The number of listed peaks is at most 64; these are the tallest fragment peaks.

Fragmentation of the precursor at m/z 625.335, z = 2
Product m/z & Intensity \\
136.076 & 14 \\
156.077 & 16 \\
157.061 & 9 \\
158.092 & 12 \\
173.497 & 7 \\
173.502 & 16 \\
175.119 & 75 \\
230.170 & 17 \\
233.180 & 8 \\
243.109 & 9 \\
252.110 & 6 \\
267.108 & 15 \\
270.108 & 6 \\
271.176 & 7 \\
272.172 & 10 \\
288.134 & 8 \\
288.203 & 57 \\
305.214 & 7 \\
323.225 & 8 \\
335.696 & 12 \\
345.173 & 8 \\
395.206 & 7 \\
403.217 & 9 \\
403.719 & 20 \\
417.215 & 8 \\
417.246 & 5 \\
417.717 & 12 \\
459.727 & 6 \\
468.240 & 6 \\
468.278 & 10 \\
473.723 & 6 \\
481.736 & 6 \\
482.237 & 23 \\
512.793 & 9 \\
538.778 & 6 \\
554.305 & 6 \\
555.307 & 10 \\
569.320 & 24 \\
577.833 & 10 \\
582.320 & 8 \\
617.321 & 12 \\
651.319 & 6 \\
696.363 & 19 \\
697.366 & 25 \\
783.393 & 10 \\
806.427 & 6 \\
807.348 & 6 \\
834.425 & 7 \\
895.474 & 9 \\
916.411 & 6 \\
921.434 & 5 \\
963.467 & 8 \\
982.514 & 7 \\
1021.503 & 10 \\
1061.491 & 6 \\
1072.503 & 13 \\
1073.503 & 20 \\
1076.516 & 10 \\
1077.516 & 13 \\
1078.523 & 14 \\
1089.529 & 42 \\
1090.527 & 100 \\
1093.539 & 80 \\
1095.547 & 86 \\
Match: [TMTpro]-YNNHEIR - 0.99
PTMs: a TMTpro tag on the N-terminus | Formula: C48[13C]7H85N15[15N]2O16 | Explained intensity: 23% | Cleavages seen: 6 of 6 | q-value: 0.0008 | Neutral mass: 1248.655 Da
Peak labels: y1 (175.119), y2 (288.203), y3 (417.246), y4 (554.305), b1 (468.278), b2 (582.320), b3 (696.363), b4²⁺ (417.215), b5²⁺ (481.736), y1-NH3 (158.092), y2-NH3 (271.176), y5-NH3 (651.319), imm Y (136.076), cleaved tag (305.214)

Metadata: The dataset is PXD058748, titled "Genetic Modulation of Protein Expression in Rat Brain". Sampled organism(s): Rattus norvegicus. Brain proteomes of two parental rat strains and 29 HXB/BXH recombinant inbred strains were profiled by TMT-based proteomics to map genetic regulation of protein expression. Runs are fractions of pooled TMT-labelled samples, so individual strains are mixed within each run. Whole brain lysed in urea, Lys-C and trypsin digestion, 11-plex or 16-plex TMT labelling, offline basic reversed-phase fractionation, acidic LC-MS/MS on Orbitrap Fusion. Conditions of this sample: material: whole brain. The peptides come from proteins digested with trypsin. Instrument used: Orbitrap Fusion. Fragmentation used: HCD.